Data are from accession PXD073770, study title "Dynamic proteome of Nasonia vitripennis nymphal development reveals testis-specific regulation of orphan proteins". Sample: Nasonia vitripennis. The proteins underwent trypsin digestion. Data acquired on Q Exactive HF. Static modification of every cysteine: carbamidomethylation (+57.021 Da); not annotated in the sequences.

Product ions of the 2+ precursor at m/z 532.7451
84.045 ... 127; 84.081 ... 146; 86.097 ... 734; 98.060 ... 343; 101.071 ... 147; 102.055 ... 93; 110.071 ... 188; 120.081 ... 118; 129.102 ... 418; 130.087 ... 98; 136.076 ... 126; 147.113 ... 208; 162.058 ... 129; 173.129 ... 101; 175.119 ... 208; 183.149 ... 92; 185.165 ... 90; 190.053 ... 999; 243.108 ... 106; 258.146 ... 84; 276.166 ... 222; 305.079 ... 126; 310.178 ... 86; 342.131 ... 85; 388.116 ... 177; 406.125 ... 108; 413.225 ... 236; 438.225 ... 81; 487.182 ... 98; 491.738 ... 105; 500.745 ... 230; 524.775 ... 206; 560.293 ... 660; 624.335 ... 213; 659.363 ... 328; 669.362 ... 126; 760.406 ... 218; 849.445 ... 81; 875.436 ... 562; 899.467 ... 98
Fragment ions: {"175.119": "y1+", "276.166": "y2+", "413.225": "y3+", "560.293": "y4+", "659.363": "y5+", "760.406": "y6+", "875.436": "y7+", "438.225": "y7++", "190.053": "b1+", "305.079": "b2+", "406.125": "b3+", "342.131": "b3-CH4SO+", "388.116": "b3-H2O+", "487.182": "b4-H2O+", "162.058": "a1+", "500.745": "precursor-CH4SO++", "110.071": "H immonium", "120.081": "F immonium"}
First choice: (ac)-M(ox)DTVFHTR
Confidence: near certain
Mods: acetylation on the N-terminus and oxidation on M1 | Chemical formula: C45H69N13O15S | Calculated monoisotopic mass: 1063.4757 Da | Precursor error: -0.0 ppm | Cleavages seen: 7 of 7 | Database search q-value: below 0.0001 | Organism: Nasonia vitripennis | Observed mass: 1063.476 Da | Order taken from the database: none